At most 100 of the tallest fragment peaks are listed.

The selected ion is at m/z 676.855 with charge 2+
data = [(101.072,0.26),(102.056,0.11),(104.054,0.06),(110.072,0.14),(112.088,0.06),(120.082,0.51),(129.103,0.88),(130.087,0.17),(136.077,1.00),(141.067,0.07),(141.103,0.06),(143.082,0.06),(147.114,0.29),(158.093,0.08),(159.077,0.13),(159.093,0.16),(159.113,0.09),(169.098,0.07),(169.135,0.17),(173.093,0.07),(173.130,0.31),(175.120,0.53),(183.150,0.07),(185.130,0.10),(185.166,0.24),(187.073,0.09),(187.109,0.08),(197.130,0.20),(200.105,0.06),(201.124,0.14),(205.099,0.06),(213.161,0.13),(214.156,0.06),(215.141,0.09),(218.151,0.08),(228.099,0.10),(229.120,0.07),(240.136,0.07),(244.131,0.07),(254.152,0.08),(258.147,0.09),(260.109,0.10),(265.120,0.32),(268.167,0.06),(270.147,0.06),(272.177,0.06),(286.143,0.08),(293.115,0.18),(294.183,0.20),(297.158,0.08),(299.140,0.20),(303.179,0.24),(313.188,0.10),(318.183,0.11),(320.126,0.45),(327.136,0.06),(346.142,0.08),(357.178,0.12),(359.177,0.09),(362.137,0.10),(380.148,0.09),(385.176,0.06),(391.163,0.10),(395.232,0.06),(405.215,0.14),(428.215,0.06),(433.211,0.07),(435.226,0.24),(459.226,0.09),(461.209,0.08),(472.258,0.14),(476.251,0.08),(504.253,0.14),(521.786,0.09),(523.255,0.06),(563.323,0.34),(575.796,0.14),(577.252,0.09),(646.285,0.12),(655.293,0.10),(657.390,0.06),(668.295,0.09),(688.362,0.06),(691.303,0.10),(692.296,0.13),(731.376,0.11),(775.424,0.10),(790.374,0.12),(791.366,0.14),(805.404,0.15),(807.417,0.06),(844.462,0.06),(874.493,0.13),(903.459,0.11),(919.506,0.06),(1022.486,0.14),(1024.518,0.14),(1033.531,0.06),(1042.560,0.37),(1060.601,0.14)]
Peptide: YESVVEKLEEK (confidence 0.99)
Formula: C60H97N13O22; Calculated monoisotopic mass: 1351.6871 Da; Explained intensity: 25%; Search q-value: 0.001; Protein match: Large ribosomal subunit protein uL13 (RPL16A, Q5AB87); Organism: Candida albicans; Neutral mass: 1351.695 Da
Fragment assignments: [(147.11, "y1"), (775.42, "y6"), (874.49, "y7"), (1060.60, "y9"), (293.12, "b2"), (380.15, "b3"), (129.10, "y1-H2O"), (130.09, "y1-NH3"), (258.15, "y2-H2O"), (362.14, "b3-H2O"), (461.21, "b4-H2O"), (265.12, "a2"), (102.06, "immonium E"), (136.08, "immonium Y")]

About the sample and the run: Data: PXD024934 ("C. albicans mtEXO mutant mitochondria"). Taxon: Candida albicans. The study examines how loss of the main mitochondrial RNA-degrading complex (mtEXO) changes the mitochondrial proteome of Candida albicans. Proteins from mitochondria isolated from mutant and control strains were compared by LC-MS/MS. The protease used was trypsin. Peptides were fragmented with HCD and the spectra were recorded on LTQ Orbitrap Elite.